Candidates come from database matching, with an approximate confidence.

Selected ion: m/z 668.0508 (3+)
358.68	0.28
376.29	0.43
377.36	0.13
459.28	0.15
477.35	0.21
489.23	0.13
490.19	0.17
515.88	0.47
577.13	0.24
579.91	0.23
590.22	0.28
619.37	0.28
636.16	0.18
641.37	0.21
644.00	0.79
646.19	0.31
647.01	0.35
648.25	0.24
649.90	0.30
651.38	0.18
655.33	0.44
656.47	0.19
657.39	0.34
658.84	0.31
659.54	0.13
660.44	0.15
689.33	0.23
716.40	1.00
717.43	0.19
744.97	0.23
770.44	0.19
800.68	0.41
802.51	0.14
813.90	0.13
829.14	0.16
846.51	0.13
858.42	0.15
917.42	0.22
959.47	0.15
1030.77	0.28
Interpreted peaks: [(376.29, "y1 +K[TMT6plex]"), (490.19, "y2 +N"), (619.37, "y3 +E"), (716.40, "y4 +P"), (358.68, "y4(2+)"), (641.37, "b3 +[TMT6plex]-QLK[Acetyl]"), (770.44, "b4 +E"), (917.42, "b5 +F"), (459.28, "b5(2+)"), (1030.77, "b6 +I"), (515.88, "b6(2+)"), (579.91, "b7(2+) +Q"), (644.00, "b8(2+) +Q"), (813.90, "b11(2+) or y11-H2O(2+)"), (377.36, "y1 13C"), (717.43, "y4 13C")]
Candidates, best first: {"[TMT6plex]-QLK[Acetyl]EFIQQPENK[TMT6plex]": "99%"}
Chemical formula: C85[13C]8H150N20[15N]2O26
Explained intensity: 48%
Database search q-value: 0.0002
Protein match: Serine/threonine-protein kinase SMG1 (SMG1, Q96Q15)
Neutral mass: 2001.131 Da
Residues the ladder does not order: Q1-K3

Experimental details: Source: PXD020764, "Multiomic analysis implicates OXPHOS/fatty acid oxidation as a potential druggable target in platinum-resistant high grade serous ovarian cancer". Material from Homo sapiens was analysed. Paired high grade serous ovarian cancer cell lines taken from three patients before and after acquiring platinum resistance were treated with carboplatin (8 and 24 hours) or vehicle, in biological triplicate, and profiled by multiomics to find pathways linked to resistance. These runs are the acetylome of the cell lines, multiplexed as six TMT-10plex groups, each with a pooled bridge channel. Cell lysates digested, acetyl-lysine peptides enriched with an antibody, TMT-10plex labelled with a pooled bridge channel, analysed by LC-MS/MS on an Orbitrap Fusion. Experimental condition: material: cells; health: high grade serous ovarian cancer; extract: acetyl-lysine peptide enrichment (acetylome); multiplexed conditions: cell line pairs (platinum-sensitive and resistant), carboplatin 8 h, 24 h or vehicle, plus bridge channel. enzyme=trypsin. Precursors were fragmented using CID; instrument: Orbitrap Fusion. The fragment scans are low resolution (about ±0.5 m/z).